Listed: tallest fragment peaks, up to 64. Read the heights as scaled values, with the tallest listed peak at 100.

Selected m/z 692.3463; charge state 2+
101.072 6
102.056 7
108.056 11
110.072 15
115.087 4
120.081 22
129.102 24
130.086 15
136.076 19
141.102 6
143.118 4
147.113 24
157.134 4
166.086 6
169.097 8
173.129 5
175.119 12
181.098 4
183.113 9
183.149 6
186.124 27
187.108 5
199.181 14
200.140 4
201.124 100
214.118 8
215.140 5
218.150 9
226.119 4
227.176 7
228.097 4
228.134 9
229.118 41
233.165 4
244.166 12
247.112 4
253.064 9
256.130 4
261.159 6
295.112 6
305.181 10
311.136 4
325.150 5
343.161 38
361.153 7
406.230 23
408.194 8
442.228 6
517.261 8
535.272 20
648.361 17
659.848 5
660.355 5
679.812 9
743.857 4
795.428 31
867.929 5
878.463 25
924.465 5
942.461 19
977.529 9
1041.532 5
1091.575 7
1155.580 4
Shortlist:
1) DLNVM(+15.99)FIETSAK: very high, 99%
Mods: oxidation on M5
Molecular formula: C60H98N14O21S
Theoretical neutral mass: 1382.6752 Da
Mass error: +2.1 ppm
Taxon: Caenorhabditis elegans
Precursor neutral mass: 1382.678 Da
Assigned peaks: {"y1": 147.113, "y2": 218.150, "y3": 305.181, "y4": 406.230, "y5": 535.272, "y6": 648.361, "y7": 795.428, "y8": 942.461, "y9": 1041.532, "y10": 1155.580, "b2": 229.118, "b3": 343.161, "b4": 442.228, "y1-18": 129.102, "y1-17": 130.086, "y2-18": 200.140, "y5-18": 517.261, "y8-64": 878.463, "y9-64": 977.529, "y10-64": 1091.575, "b3-18": 325.150, "a2": 201.124, "NV-28 internal": 186.124, "NV internal": 214.118, "LN internal": 228.134, "FI-28 internal": 233.165, "VM(+15.99) internal": 247.112, "FI internal": 261.159, "M(+15.99)F internal": 295.112, "NVM(+15.99) internal": 361.153, "M(+15.99)FI internal": 408.194, "immonium E": 102.056, "immonium F": 120.081}

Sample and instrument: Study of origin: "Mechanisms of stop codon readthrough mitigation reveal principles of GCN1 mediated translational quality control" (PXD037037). The study's record names Caenorhabditis elegans and Homo sapiens. Digestion enzyme: trypsin. Run on Q Exactive HF, fragmented with HCD.